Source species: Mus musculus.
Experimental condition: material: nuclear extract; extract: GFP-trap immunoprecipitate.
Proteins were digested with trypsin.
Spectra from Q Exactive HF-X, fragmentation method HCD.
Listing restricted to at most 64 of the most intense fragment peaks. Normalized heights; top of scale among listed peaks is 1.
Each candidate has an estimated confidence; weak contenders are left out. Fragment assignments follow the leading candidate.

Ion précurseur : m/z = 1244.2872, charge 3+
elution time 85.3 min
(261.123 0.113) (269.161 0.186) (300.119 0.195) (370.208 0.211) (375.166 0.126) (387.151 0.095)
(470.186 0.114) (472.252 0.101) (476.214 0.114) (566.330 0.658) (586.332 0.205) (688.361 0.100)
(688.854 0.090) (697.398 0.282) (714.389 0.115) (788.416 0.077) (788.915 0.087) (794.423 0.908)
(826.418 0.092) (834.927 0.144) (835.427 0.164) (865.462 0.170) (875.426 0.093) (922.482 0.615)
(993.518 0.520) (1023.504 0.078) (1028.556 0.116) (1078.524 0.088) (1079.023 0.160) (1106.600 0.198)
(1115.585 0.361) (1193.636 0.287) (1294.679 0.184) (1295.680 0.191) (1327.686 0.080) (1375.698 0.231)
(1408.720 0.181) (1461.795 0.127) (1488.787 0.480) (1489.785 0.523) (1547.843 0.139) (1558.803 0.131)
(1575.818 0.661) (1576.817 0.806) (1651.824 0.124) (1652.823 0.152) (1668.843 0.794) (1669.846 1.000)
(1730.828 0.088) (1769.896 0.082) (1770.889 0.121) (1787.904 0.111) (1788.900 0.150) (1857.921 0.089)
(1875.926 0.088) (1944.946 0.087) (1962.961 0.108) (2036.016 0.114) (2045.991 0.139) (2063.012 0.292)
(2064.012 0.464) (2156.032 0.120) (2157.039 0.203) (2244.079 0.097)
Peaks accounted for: 261.123: int. PY; 269.161: y2; 300.119: int. SPD; 370.208: y3; 375.166: int. PYN; 387.151: int. SPDS; 476.214: int. TPYN; 566.330: y5; 688.361: b12^2; 697.398: b6; 788.416: b14^2; 788.915: b14^2 iso1; 794.423: y7; 826.418: y16-NH3^2; 834.927: y16^2; 835.427: y16^2 iso1; 865.462: y8; 922.482: y9; 993.518: y10; 1023.504: b19-NH3^2; 1028.556: b9; 1078.524: y21^2; 1079.023: y21^2 iso1; 1106.600: y11; 1115.585: b10; 1193.636: y12; 1294.679: y13; 1295.680: y13 iso1; 1375.698: b12; 1408.720: y14; 1488.787: b13; 1489.785: b13 iso1; 1558.803: b14-NH3; 1575.818: b14; 1576.817: b14 iso1; 1651.824: y16-NH3; 1652.823: y16-NH3 iso1; 1668.843: y16; 1669.846: y16 iso1; 1769.896: y17; 1770.889: b16-NH3; 1787.904: b16; 1788.900: b16 iso1; 1857.921: b17-NH3; 1944.946: b18-NH3; 2045.991: b19-NH3; 2063.012: b19; 2064.012: b19 iso1; 2156.032: y21; 2157.039: y21 iso1
Top hit: LQGELRPSFSPYLSPDSSTPYNTSLAGAPMPVTHL
Conf.: firm, 99%
Formula: C167H256N42O53S
Calculated mass: 3729.8349 Da
Share of listed intensity explained: 90%
Backbone bonds with an ion: 20 of 34
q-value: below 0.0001
Neutral mass: 3729.840 Da
Order not shown by the fragments: L1-R6, P7-F9, P11-Y12, P15-D16, P20-Y21, P29-M30, P31-V32, H34-L35